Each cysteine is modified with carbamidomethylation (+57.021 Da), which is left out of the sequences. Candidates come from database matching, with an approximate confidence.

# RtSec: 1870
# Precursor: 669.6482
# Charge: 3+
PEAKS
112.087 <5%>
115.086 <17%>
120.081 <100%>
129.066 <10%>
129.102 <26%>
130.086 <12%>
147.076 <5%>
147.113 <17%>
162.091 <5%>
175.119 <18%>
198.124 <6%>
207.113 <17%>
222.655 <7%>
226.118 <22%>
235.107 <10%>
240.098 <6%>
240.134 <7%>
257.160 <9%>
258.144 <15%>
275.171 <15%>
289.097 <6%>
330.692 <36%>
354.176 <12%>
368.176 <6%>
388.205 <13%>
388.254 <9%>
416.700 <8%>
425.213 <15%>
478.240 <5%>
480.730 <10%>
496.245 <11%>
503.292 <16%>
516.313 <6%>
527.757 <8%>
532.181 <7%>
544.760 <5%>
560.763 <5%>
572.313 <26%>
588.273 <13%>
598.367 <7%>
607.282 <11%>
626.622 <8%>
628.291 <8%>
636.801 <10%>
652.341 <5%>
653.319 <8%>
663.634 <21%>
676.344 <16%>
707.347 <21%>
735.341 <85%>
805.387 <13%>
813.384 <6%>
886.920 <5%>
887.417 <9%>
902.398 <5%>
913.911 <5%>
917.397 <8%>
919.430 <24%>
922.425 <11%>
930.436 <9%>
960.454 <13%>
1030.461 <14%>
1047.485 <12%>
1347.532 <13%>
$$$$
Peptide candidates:
- FSSREQPQQNECQIQK: very strong, 99%
Modifications: only the fixed ones; Precursor error: -2.4 ppm; Matched intensity: 67%; Bond coverage: 14 of 15; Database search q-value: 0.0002; Measured neutral mass: 2005.923 Da; Peptide ends: one end was not made by the enzyme; Stretches of unproven order: S3-R4
Peaks accounted for: {"y1": 147.113, "y2": 275.171, "y3": 388.254, "y4": 516.313, "y5": 676.344, "y6": 805.387, "y7": 919.430, "y8": 1047.485, "y9++": 588.273, "y10++": 636.801, "y14++": 886.920, "y15++": 930.436, "b2": 235.107, "b4": 478.240, "b5": 607.282, "b6": 735.341, "b6++": 368.176, "b7++": 416.700, "b8": 960.454, "b8++": 480.730, "b9++": 544.760, "y1-H2O": 129.102, "y1-NH3": 130.086, "y2-H2O": 257.160, "y2-NH3": 258.144, "y7-NH3": 902.398, "y8-NH3": 1030.461, "y10-NH3++": 628.291, "a2": 207.113, "a6": 707.347, "int(QP-CO)": 198.124, "int(QP)": 226.118, "int(CQ)": 289.097, "int(QPQ)": 354.176, "int(QNEC)": 532.181, "immonium R-NH3": 112.087, "immonium F": 120.081, "y14++ isotope": 887.417}

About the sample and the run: The enzyme used for digestion was trypsin. Setup: Orbitrap Exploris 480, HCD.